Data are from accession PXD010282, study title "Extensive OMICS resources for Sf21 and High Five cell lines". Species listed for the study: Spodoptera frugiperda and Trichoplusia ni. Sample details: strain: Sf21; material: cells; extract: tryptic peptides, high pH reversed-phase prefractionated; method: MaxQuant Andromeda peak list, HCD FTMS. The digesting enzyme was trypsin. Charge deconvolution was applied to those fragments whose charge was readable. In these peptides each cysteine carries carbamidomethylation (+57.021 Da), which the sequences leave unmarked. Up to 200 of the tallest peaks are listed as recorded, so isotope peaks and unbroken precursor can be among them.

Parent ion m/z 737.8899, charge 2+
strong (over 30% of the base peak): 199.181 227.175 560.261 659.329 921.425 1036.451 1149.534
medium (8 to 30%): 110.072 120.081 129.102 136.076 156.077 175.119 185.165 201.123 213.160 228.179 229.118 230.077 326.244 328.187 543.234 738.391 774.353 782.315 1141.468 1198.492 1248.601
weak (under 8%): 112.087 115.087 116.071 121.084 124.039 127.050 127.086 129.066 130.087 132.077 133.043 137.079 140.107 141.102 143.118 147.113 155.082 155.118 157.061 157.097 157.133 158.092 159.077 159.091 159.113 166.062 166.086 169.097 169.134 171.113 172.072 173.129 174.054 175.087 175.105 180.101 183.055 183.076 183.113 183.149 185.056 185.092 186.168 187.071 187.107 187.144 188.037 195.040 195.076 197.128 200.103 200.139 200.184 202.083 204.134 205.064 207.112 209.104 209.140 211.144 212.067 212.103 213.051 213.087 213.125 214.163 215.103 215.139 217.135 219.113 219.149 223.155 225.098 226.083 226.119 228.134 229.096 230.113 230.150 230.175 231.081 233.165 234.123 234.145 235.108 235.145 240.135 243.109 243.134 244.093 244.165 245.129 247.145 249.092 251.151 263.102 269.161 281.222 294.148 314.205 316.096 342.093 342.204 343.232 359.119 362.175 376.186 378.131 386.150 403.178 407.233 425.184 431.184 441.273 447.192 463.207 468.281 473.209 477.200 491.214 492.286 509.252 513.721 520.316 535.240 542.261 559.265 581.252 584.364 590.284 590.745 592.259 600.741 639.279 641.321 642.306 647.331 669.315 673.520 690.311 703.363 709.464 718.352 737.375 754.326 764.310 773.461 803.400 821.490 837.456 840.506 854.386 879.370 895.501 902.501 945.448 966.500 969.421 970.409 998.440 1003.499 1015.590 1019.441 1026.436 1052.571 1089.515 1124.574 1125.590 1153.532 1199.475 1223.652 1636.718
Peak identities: imm(R-NH3) (112.09) | imm(F) (120.08) | imm(F) iso1 (121.08) | int PG-CO (127.09) | int GA (129.07) | imm(C(cam)) (133.04) | int PG (155.08) | y1-NH3 (158.09) | int VP-CO (169.13) | y1 (175.12) | int LV-CO (185.17) | int LV-CO iso1 (186.17) | int DV-CO (187.11) | int VP (197.13) | a2 (199.18) | a2 iso1 (200.18) | int LD-CO (201.12) | int LV (213.16) | int LV iso1 (214.16) | int DV (215.10) | int PGA (226.12) | b2 (227.18) | b2 iso1 (228.18) | int LD (229.12) | int DF-CO (235.11) | int DF (263.10) | b3 (326.24) | int VLD (328.19) | int LDF (376.19) | int DFD (378.13) | int PGAC (386.15) | int LVLD (441.27) | y4 (463.21) | int DFDV (477.20) | int LDFD (491.21) | y5-NH3 (543.23) | y5 (560.26) | y6-NH3 (642.31) | y6 (659.33) | y7 (774.35) | y8 (921.43) | y9 (1036.45) | y10 (1149.53) | y11 (1248.60)
Rank 1: LLVLDFDVPGACR 99%
Molecular formula: C66H107N17O19S; Calculated monoisotopic mass: 1473.7650 Da; Mass error: +0.2 ppm; Share of listed intensity explained: 63%; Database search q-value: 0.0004; Neutral mass: 1473.765 Da; Residues the ladder does not order: G10-C12